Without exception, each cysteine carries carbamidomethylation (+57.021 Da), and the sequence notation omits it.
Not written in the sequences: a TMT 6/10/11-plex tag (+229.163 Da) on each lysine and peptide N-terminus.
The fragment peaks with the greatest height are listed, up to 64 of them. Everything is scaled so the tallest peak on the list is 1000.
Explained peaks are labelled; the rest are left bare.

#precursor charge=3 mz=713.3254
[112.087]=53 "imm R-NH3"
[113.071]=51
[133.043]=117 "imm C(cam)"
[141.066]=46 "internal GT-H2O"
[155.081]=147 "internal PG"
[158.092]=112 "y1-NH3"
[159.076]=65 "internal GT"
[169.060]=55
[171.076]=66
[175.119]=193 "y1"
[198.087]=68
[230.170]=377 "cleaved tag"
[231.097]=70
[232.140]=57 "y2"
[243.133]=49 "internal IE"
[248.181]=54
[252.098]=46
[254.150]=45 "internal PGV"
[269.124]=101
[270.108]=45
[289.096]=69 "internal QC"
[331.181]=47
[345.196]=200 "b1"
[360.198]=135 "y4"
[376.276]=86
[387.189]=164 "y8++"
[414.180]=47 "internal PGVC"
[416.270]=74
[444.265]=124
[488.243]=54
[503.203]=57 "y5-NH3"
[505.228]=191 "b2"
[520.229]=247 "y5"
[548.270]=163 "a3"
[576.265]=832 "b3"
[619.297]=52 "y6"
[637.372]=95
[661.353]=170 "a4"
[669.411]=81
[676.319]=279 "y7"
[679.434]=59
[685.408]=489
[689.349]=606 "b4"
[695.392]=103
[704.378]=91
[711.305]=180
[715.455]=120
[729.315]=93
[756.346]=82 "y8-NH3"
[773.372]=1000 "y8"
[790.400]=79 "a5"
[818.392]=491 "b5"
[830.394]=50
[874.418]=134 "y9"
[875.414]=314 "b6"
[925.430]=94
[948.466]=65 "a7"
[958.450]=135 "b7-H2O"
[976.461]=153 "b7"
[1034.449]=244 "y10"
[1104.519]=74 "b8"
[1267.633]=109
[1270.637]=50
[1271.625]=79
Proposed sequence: DCAIEGTQCTPGVCGAGR
Conf.: 99%
Other possibilities: n/a
Chemical formula: C81[13C]4H141N26[15N]O31S3
Calculated monoisotopic mass: 2136.9553 Da
Precursor mass error: -0.5 ppm
Matched intensity: 73%
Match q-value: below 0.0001
Measured neutral mass: 2136.954 Da
Order not fixed by the main ion series: G15-A16

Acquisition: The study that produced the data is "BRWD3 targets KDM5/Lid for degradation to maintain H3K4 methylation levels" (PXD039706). The sample was taken from Drosophila melanogaster. The sample: material: embryos; time: 18-24 h after egg laying; extract: anti-HA immunoprecipitation; mixed conditions: BRWD3-HA IP and Oregon-R control IP, 3 replicates each. Protease used: trypsin. Acquisition details: instrument Orbitrap Fusion, fragmentation HCD.